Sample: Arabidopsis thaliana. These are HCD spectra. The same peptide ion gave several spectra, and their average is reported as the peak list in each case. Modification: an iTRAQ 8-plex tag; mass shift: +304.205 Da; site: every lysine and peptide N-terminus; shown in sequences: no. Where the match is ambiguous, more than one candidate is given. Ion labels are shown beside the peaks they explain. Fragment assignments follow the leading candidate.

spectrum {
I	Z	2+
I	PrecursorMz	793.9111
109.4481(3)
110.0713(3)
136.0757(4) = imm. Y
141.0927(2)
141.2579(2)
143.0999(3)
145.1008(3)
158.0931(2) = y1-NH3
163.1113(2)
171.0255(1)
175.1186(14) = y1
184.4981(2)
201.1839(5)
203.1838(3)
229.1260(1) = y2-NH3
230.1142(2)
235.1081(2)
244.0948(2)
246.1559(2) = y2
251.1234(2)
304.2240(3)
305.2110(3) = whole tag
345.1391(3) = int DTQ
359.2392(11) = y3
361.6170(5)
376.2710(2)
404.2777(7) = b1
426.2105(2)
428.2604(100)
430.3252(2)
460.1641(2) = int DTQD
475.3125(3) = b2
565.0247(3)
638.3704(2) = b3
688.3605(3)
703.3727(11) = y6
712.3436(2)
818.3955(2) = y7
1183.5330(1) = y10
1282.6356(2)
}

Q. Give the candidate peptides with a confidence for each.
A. VAYMDTQDIAR - 99%

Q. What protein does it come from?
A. Protein HIGH CHLOROPHYLL FLUORESCENCE PHENOTYPE 244, chloroplastic (HCF244, O65502), residues 252 to 262.

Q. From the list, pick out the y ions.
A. y1, y2, y3, y6, y7 and y10.

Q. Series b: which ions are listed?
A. b1, b2 and b3.